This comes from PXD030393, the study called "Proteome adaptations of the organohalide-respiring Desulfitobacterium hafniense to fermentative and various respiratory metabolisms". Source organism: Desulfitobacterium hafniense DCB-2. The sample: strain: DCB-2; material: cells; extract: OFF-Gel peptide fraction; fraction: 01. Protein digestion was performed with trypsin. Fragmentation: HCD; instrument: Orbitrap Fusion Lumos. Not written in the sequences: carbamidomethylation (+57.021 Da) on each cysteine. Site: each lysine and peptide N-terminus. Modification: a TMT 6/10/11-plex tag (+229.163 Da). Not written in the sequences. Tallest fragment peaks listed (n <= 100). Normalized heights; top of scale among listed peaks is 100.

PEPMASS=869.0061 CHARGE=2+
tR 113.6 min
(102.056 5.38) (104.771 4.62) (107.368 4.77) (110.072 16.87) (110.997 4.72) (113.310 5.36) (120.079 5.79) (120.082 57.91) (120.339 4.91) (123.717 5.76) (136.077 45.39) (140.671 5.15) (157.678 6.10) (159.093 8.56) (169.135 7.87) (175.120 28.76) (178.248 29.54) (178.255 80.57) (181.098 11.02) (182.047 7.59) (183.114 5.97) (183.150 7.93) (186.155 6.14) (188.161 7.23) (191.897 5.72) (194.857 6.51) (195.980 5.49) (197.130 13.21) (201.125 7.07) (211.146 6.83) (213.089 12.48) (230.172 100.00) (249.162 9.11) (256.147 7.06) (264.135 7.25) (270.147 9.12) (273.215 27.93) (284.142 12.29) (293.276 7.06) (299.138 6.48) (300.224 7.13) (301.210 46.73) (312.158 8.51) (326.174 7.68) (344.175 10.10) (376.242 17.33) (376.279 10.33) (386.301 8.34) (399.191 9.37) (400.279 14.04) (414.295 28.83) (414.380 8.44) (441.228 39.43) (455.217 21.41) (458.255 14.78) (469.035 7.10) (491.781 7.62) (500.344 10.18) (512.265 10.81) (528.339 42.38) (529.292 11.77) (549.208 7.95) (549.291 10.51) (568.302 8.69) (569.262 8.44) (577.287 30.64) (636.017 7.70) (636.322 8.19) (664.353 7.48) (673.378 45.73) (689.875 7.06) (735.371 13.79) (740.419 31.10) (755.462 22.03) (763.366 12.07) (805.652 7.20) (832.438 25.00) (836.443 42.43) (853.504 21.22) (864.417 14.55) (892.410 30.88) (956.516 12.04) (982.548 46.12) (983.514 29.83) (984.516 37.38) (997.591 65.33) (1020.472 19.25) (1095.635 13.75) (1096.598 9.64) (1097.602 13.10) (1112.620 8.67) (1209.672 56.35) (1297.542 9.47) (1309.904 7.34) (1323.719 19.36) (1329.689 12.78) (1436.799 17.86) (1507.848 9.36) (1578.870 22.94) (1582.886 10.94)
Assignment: ALNPDLEIIAPWR - 0.99
Mods: only the fixed ones; Formula: C78[13C]4H130N19[15N]O21; Precursor mass error: +8.8 ppm; Intensity explained: 42%; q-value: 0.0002; Protein's organism: Desulfitobacterium hafniense; Observed mass: 1735.998 Da; Order not fixed by the main ion series: P11-W12
Annotated peaks:
230.172	tag ion
997.591	y_8
1209.672	y_10
301.210	b_1
982.548	b_7
528.339	b_3
441.228	y_3-NH3
740.419	b_5
414.295	b_2
175.120	y_1
273.215	a_1
755.462	y_6
455.217	PDLE internal
853.504	b_6
1323.719	y_11
1436.799	y_12
458.255	y_3
1095.635	b_8
529.292	y_4
512.265	y_4-NH3
500.344	a_3
344.175	y_2-NH3
568.302	PDLEI internal
1112.620	y_9
159.093	imm(W)
386.301	a_2
326.174	PDL internal
102.056	imm(E)